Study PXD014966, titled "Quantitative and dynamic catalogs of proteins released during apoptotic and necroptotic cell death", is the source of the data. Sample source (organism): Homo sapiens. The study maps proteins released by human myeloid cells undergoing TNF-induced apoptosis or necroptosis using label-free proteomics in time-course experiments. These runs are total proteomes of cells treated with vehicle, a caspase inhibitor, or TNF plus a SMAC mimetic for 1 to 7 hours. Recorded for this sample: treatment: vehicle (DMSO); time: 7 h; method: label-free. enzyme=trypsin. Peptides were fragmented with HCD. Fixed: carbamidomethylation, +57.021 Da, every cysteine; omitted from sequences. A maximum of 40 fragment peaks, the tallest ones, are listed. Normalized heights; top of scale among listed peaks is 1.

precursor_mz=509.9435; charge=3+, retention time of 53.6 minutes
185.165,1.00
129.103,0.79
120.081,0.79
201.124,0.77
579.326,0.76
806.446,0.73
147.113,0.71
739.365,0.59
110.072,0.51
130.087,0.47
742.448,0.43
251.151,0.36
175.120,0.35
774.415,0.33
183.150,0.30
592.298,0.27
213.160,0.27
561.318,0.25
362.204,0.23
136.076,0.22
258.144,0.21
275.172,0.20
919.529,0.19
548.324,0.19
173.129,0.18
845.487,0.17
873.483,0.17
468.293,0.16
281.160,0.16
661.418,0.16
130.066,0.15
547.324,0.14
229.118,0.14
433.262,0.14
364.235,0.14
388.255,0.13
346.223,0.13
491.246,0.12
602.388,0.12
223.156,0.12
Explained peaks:
147.113 → y1
275.172 → y2
362.204 → y3
491.246 → y4
592.298 → y5
739.365 → y6
251.151 → b2
364.235 → b3
579.326 → b5
129.103 → y1-H2O
130.087 → y1-NH3
258.144 → y2-NH3
346.223 → b3-H2O
561.318 → b5-H2O
281.160 → b5-H2O^2
223.156 → a2
173.129 → LS-CO internal
201.124 → LS internal
110.072 → immonium H
120.081 → immonium F
Peptide: HLLSQPLFTESQK (0.99)
Theoretical neutral mass: 1526.8093 Da | Error: -0.4 ppm | Explained intensity: 59% | Bonds covered: 9 of 12 | Observed mass: 1526.809 Da